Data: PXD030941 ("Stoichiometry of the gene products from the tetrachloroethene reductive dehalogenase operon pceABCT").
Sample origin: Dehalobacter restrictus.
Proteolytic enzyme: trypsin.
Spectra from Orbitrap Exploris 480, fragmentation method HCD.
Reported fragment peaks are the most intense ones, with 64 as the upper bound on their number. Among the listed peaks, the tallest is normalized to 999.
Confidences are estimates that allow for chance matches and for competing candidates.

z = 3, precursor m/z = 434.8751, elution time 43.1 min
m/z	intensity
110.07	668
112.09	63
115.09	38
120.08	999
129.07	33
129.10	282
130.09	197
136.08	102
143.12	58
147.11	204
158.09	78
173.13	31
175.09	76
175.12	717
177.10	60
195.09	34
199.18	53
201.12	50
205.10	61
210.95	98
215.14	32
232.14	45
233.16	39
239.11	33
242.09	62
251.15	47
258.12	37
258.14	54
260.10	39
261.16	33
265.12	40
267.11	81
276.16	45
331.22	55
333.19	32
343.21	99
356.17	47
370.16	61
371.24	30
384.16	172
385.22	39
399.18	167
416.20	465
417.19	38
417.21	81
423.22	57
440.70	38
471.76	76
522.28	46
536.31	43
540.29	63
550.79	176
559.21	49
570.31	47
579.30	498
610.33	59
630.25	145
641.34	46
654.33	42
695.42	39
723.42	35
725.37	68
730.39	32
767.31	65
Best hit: HEYEAHIFEK, confident, 99%
Chemical formula: C60H83N15O18; Calculated monoisotopic mass: 1301.6041 Da; Error: -0.4 ppm; Backbone bonds with an ion: 7 of 9; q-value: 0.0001; Taxon: Dehalobacter restrictus; Precursor neutral mass: 1301.603 Da
Peaks accounted for:
120.08 → imm F
110.07 → imm H
129.10 → y1-18
147.11 → y1
130.09 → y1-17
384.16 → b6^2
630.25 → b5
136.08 → imm Y
267.11 → b2
767.31 → b6
423.22 → y3
258.14 → y2-18
559.21 → b4
276.16 → y2
536.31 → y4
440.70 → b7^2
239.11 → a2